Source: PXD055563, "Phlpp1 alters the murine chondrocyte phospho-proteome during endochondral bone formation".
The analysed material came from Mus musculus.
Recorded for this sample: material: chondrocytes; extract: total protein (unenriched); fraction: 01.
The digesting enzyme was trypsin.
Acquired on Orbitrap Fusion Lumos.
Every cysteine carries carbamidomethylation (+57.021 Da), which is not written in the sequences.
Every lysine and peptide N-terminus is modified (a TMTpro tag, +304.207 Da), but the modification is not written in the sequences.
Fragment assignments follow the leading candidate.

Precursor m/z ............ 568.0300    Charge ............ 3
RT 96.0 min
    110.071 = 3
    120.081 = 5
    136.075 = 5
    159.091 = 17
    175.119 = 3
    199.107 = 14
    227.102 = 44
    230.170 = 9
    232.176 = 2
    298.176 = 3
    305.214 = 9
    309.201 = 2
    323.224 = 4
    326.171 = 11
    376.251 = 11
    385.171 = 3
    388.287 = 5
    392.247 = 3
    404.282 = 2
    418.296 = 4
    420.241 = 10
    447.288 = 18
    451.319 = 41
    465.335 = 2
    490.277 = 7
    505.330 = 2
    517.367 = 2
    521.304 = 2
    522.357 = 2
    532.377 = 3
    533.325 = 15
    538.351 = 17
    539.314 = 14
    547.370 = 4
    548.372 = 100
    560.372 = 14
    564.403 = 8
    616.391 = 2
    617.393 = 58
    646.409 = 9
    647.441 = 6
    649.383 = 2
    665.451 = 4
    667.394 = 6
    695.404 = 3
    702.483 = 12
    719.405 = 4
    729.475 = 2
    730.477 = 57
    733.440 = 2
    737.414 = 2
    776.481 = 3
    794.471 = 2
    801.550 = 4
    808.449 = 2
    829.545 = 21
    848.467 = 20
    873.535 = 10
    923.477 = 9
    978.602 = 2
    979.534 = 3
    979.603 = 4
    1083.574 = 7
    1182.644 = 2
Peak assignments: 199.11: PE-28 internal; 227.10: PE internal; 305.21: tag ion; 326.17: VPE internal; 376.25: b1; 447.29: b2; 451.32: y1; 532.38: a3; 548.37: y2; 560.37: b3; 617.39: b4; 647.44: y3; 702.48: a5; 730.48: b5; 776.48: y4; 801.55: a6; 829.55: b6; 873.54: y5
Putative peptide: AAIGLVPEVPK
Reliability: almost certain, 99%
Lower-ranked matches: none found
Modified residues: only the fixed ones
Molecular formula: C67[13C]14H138N14[15N]4O20
Calculated mass: 1701.0686 Da
Error: -0.2 ppm
Protein: VPS35 endosomal protein-sorting factor-like (Vps35l, Q8BWQ6)
Species: Mus musculus
Measured neutral mass: 1701.068 Da
Stretches of unproven order: none
Probable second peptide in the scan: DLISDWESK/3 at m/z 567.65, with 533.33: b2; 538.35: y2; 646.41: b3; 667.39: y3; 733.44: b4; 848.47: b5